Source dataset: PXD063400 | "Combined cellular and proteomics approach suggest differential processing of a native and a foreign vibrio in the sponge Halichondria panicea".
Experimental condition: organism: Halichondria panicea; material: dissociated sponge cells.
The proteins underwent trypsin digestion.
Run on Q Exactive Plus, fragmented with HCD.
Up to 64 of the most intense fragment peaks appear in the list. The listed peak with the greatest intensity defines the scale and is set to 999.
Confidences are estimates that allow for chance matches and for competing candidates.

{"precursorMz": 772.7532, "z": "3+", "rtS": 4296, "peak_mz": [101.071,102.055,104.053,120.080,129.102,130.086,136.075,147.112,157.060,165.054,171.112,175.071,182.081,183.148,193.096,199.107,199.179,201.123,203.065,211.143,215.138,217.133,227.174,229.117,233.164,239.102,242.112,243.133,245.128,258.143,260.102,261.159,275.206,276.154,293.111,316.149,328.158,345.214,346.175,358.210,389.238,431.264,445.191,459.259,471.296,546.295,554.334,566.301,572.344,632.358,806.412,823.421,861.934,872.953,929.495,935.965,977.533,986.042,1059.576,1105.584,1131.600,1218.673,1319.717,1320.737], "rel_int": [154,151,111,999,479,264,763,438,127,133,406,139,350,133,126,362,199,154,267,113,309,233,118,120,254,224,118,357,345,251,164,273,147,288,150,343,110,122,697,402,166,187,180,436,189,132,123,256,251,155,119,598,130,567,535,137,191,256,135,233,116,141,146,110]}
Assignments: nothing assigned
Potential peptides: unidentified
Measured neutral mass: 2315.238 Da